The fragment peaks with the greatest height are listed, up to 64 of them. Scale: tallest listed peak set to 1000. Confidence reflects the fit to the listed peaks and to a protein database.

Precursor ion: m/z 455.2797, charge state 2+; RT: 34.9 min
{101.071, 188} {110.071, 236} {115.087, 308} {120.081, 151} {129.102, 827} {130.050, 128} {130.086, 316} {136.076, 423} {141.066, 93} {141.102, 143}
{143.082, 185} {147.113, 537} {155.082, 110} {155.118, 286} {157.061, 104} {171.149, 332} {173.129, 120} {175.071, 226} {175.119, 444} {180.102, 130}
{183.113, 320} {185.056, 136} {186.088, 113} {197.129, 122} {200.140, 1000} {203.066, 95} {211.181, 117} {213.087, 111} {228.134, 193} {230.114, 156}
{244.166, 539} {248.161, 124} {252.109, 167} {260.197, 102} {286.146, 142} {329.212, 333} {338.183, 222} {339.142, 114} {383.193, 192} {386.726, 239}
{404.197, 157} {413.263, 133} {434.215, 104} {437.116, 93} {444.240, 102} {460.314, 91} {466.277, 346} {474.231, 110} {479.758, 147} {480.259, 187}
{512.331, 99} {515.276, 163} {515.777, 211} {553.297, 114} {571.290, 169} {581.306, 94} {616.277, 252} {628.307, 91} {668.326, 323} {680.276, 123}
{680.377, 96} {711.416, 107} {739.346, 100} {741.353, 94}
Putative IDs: {"VVNHSILK": "probable, 90%"}
Modifications: none
Chemical formula: C41H72N12O11
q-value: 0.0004
Precursor neutral mass: 908.545 Da
Order not shown by the fragments: N3-H4, S5-I6
Identified fragments: 147.11 = y(1); 260.20 = y(2); 460.31 = y(4); 711.42 = y(6); 129.10 = y(1)-H2O; 130.09 = y(1)-NH3; 171.15 = a(2); 110.07 = imm H

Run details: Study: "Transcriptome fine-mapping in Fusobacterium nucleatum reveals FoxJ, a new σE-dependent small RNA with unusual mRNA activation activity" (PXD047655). This one is from Fusobacterium nucleatum subsp. nucleatum ATCC 23726. Experimental condition: strain: ATCC 23726; material: cells; genome: NZ_CP028109.1. Protease: trypsin. Tandem mass spectra were obtained on Orbitrap Fusion by means of HCD fragmentation.